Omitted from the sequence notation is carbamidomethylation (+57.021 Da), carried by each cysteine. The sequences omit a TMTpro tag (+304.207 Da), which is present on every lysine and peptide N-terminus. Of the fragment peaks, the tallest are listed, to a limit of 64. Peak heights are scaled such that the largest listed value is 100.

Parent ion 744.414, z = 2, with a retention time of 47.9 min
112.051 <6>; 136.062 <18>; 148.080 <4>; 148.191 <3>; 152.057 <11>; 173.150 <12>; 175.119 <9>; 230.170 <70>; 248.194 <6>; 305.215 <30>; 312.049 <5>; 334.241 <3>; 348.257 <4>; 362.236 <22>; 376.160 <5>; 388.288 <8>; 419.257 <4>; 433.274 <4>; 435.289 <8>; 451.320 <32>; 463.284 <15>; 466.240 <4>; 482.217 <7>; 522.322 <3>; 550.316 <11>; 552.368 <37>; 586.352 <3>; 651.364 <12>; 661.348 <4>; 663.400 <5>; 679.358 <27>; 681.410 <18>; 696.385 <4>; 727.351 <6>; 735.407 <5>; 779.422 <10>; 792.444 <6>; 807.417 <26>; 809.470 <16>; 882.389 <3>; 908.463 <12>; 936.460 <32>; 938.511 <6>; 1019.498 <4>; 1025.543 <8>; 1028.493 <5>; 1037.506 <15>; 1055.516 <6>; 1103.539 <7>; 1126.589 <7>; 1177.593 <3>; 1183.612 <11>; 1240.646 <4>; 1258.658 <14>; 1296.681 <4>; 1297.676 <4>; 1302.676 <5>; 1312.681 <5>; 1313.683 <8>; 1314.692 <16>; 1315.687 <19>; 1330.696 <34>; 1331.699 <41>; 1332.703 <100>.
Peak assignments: tag ion at 305.215, a(1) at 334.241, b(1) at 362.236, a(2) at 435.289, y(1) at 451.320, b(2) at 463.284, a(3) at 522.322, b(3) at 550.316, y(2) at 552.368, a(4) at 651.364, b(4)-H2O at 661.348, y(3)-H2O at 663.400, b(4) at 679.358, y(3) at 681.410, prec-H2O^2+ at 735.407, a(5) at 779.422, y(4)-NH3 at 792.444, b(5) at 807.417, y(4) at 809.470, a(6) at 908.463, b(6) at 936.460, y(5) at 938.511, b(7)-H2O at 1019.498, y(6) at 1025.543, b(7) at 1037.506, y(7) at 1126.589
Candidates, best first:
1) GTSEQETK 0.99
Modifications: only the fixed ones | Chemical formula: C50[13C]14H108N12[15N]4O23 | Bond coverage: 7 of 7 | Source protein: CCR4-NOT transcription complex subunit 10 (CNOT10, Q9H9A5) | Species: Homo sapiens | Observed mass: 1486.813 Da | Residues whose order the peaks leave open: none

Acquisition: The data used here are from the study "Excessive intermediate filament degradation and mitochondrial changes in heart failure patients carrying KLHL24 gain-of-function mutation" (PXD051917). The analysed material came from Homo sapiens. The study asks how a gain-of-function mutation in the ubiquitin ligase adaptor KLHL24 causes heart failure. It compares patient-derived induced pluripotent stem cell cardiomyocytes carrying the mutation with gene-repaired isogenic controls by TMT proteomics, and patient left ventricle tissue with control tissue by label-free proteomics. Proteolytic enzyme: trypsin. MS/MS on Orbitrap Exploris 480, fragmentation by HCD.